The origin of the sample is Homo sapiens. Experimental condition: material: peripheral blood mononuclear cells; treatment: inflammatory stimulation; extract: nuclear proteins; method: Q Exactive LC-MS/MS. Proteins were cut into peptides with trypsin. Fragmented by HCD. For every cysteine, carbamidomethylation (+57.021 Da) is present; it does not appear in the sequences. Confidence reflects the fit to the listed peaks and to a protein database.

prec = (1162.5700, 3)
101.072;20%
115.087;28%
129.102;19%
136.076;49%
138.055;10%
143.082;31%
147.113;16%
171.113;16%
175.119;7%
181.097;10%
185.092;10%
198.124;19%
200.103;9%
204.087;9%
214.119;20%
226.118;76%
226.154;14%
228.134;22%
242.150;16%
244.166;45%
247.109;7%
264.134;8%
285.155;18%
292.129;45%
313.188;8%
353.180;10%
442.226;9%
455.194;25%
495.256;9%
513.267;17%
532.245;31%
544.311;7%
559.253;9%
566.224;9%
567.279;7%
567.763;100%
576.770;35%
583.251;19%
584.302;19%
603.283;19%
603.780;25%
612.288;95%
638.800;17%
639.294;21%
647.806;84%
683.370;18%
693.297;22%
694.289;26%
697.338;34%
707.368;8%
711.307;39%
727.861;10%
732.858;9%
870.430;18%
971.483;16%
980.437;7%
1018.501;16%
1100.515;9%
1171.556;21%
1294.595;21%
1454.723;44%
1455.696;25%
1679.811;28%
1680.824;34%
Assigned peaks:
| m/z | ion |
|---|---|
| 147.113 | y1 |
| 244.166 | y2 |
| 544.311 | y5 |
| 707.368 | y6 |
| 870.430 | y7 |
| 971.483 | y8 |
| 1100.515 | y9 |
| 1171.556 | y10 |
| 1454.723 | y13 |
| 727.861 | y13(2+) |
| 1679.811 | y15 |
| 292.129 | b2 |
| 455.194 | b3 |
| 583.251 | b4 |
| 711.307 | b5 |
| 980.437 | b8 |
| 1294.595 | b12 |
| 129.102 | y1-H2O |
| 226.154 | y2-H2O |
| 566.224 | b4-NH3 |
| 693.297 | b5-H2O |
| 694.289 | b5-NH3 |
| 101.072 | a1 |
| 264.134 | a2 |
| 214.119 | int. AAA |
| 242.150 | int. AAV |
| 285.155 | int. AAAA |
| 313.188 | int. AAAV |
| 442.226 | int. PTATA |
| 513.267 | int. PTATAA |
| 136.076 | Imm-Y |
| 1680.824 | y15 13C |
Match: QYYQQPTATAAAVAAAAQPQPSVAETYYQTAPK at M+1 (uncertain, 55%); alternatively QYYQQPTATAAAVAAAAQPQ[Deamidated]PSVAETYYQTAPK (outside chance, 20%); alternatively QYYQQPTATAAAVAAAAQ[Deamidated]PQPSVAETYYQTAPK (outside chance, 15%)
Protein: Zinc finger RNA-binding protein (ZFR, Q96KR1); Protein's organism: Homo sapiens